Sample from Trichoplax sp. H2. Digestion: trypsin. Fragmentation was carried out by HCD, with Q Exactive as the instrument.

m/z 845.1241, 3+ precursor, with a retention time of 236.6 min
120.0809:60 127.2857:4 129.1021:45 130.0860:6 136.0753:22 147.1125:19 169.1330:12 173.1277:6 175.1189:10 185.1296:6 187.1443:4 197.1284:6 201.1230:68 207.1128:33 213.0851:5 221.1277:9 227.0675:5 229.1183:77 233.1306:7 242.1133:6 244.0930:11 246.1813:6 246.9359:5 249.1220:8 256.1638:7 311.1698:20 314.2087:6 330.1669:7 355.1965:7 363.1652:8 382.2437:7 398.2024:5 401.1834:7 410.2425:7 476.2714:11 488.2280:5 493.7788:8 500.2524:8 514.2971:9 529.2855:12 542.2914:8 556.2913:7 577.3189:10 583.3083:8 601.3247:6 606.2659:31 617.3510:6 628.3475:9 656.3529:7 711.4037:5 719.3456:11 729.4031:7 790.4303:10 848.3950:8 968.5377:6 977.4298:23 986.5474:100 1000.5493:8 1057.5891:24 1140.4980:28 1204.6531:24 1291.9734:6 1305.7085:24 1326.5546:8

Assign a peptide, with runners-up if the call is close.
VETGTIKPGM[Oxidation]VVTFAPVNVTTEVK (99%)

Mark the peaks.
mz,ion
147.11,y1
246.18,y2
476.27,y4
577.32,y5
790.43,y7
986.55,y9
493.78,y9^2
1057.59,y10
1204.65,y11
1305.71,y12
229.12,b2
330.17,b3
601.32,b6
129.10,y1-18
130.09,y1-17
968.54,y9-18
583.31,b6-18
711.40,b7-18
556.29,b11-18^2
656.35,b13-18^2
201.12,a2
169.13,internal PV-28
197.13,internal PV
221.13,internal TF-28
249.12,internal TF
311.17,internal PVN
401.18,internal PGM[Oxidation]V
410.24,internal PVNV
500.25,internal PGM[Oxidation]VV
120.08,immonium F

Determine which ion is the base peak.
The peak at m/z 986.5474 is y9: the last 9 residues (PVNVTTEVK), charge 1+.

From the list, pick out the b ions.
b2, b3 and b6.

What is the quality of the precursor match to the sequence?
Calculated m/z: 845.1243; error: -0.2 ppm.

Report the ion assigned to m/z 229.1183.
The ion observed at m/z 229.1183 is b2. It represents the first 2 residues (VE), charge 1+.